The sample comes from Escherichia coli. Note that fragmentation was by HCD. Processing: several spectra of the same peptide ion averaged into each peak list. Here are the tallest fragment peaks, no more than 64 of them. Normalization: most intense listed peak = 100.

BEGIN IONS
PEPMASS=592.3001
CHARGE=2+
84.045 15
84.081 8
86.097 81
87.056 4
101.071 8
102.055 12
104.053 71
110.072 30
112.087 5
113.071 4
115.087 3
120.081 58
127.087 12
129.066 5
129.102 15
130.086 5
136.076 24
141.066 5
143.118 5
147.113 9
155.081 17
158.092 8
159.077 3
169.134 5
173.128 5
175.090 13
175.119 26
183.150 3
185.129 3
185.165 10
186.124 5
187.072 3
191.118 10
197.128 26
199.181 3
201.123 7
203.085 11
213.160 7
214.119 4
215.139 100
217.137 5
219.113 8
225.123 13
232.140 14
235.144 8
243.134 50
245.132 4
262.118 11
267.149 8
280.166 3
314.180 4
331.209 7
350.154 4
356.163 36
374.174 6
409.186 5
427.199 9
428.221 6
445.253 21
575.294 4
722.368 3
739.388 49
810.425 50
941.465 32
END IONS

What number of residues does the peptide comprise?
Peptide length = 10 residues.

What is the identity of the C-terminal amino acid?
R = arginine.

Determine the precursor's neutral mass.
1182.586 Da, obtained as 2 × (m/z − 1.00728).

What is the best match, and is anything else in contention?
ELMAFFNVGR
ID confidence: high

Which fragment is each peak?
84.045 is imm(E-H2O) | 86.097 is imm(L/I) | 87.056 is imm(N) | 102.055 is a(1) | 104.053 is imm(M) | 112.087 is imm(R-NH3) | 120.081 is imm(F) | 158.092 is y(1)-NH3 | 175.090 is MA-CO internal | 175.119 is y(1) | 186.124 is NV-CO internal | 191.118 is AF-CO internal | 203.085 is MA internal | 214.119 is NV internal | 215.139 is a(2) | 217.137 is LM-CO internal | 219.113 is AF internal | 225.123 is b(2)-H2O | 232.140 is y(2) | 243.134 is b(2) | 245.132 is LM internal | 262.118 is FN internal | 314.180 is y(3)-NH3 | 331.209 is y(3) | 350.154 is MAF internal | 356.163 is b(3)-H2O | 374.174 is b(3) | 409.186 is FFN internal | 427.199 is b(4)-H2O | 428.221 is y(4)-NH3 | 445.253 is y(4) | 575.294 is y(5)-NH3 | 722.368 is y(6)-NH3 | 739.388 is y(6) | 810.425 is y(7) | 941.465 is y(8)

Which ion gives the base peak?
The ion at m/z 215.139 is a(2), corresponding to the first 2 residues (EL), charge 1+, minus CO.

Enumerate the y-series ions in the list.
y1, y2, y3, y4, y6, y7 and y8.

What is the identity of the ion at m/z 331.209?
The peak at m/z 331.209 is y(3): the last 3 residues (VGR), charge 1+.

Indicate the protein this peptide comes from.
HTH-type transcriptional repressor NanR (nanR, P0A8W0), residues 60 to 69.